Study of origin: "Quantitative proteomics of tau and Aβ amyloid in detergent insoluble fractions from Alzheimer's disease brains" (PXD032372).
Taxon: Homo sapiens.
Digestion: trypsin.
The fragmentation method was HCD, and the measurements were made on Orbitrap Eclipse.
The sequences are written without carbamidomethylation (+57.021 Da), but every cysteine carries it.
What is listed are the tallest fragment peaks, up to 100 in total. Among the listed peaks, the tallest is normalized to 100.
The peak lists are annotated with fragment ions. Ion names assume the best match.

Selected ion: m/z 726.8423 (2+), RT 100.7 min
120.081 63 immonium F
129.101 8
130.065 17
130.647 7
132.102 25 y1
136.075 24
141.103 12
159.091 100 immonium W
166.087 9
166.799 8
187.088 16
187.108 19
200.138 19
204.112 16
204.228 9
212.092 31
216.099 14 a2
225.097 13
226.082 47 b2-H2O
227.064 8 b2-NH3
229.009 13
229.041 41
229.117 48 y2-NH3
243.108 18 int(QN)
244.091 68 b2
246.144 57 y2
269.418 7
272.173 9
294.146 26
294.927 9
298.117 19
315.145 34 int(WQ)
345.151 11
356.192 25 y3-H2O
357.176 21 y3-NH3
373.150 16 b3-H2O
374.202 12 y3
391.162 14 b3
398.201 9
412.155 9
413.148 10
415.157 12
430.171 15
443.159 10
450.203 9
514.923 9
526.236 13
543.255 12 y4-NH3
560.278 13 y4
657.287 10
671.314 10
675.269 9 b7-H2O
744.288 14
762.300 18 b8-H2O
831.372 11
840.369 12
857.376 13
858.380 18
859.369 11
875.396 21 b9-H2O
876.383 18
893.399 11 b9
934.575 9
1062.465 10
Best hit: ENFSGGTSLWQNI, probability 99%
Modifications: none | Mass error: +1.3 ppm | Explained intensity: 53% | Bonds covered: 6 of 12 | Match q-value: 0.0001 | Source protein: Calcium/calmodulin-dependent protein kinase type II subunit delta (CAMK2D, Q13557)